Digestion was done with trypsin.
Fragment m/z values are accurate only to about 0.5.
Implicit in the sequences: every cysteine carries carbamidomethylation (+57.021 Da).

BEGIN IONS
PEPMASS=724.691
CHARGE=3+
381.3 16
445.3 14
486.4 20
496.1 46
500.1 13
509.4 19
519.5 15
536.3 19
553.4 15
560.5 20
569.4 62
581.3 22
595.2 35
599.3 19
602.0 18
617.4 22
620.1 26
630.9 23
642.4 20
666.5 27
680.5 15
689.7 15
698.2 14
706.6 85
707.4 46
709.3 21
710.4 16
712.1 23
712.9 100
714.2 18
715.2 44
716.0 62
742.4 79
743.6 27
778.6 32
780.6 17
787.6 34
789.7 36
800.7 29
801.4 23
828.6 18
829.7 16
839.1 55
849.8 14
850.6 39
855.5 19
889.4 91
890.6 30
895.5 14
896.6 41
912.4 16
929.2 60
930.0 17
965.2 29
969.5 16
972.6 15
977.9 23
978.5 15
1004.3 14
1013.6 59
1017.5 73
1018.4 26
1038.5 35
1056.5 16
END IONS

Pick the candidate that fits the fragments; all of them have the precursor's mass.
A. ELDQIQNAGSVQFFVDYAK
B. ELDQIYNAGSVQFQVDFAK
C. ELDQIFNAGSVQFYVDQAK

Answer: A

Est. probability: 99%
Labelled peaks: 381.3 y3, 445.3 y7 2+, 496.1 y4, 509.4 y8 2+, 569.4 b11-H2O 2+, 581.3 b5-H2O, 595.2 y5, 599.3 b5, 630.9 y11 2+, 642.4 b12 2+, 666.5 y12 2+, 709.3 b6-H2O, 716.0 b13 2+, 742.4 y6, 743.6 y6 iso1, 787.6 y14 2+, 789.7 b14 2+, 839.1 b15 2+, 889.4 y7, 890.6 y7 iso1, 895.5 b8-NH3, 896.6 b16 2+, 912.4 b8, 969.5 b9, 977.9 b17 2+, 1013.6 b18 2+, 1017.5 y8, 1018.4 y8 iso1, 1056.5 b10